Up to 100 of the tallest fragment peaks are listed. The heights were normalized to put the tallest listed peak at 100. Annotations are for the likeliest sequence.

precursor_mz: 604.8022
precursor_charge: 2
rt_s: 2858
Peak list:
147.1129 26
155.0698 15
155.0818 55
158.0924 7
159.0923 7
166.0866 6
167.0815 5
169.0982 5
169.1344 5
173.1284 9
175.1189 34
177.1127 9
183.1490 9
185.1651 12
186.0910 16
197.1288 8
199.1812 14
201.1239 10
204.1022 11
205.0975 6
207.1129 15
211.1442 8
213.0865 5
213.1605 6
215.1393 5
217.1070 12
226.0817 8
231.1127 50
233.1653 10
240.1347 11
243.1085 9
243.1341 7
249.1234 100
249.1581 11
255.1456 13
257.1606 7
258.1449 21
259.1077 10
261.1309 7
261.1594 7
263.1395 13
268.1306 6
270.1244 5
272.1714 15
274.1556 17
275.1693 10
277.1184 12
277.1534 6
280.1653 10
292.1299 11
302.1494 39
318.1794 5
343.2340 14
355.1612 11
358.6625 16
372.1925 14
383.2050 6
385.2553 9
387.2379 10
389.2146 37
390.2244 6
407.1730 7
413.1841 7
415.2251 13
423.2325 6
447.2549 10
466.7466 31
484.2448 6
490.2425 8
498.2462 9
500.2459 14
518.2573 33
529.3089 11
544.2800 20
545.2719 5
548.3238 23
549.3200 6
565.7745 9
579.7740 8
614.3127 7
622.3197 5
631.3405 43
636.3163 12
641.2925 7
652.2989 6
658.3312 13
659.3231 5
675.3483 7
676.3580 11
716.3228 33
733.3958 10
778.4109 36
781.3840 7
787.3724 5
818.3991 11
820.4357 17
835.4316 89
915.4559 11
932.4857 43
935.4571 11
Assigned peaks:
147.11 y1 +K
275.17 y2 +Q
389.21 y3 +N
518.26 y4 +E
631.34 y5 +L
778.41 y6 +F
835.43 y7 +G
932.49 y8 +P
466.75 y8^2
277.12 b2 +EF
257.16 y2-H2O
258.14 y2-NH3
372.19 y3-NH3
500.25 y4-H2O
614.31 y5-NH3
818.40 y7-NH3
915.46 y8-NH3
259.11 b2-H2O
413.18 b4-H2O
249.12 a2
302.15 int FPG
318.18 int GFL
544.28 int PGFLE
Top hit: EFPGFLENQK
How sure: 0.99
Formula: C56H81N13O17 | Calculated mass: 1207.5873 Da | Share of listed intensity explained: 42% | Bond coverage: 8 of 9 | Protein match: Protein S100-A10 (S100A10, P60903) | Protein's organism: Homo sapiens

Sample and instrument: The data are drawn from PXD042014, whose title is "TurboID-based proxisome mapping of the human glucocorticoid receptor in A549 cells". Organism of origin: Homo sapiens. Protease: trypsin. Instrument used: Q Exactive HF. Fragmentation used: HCD.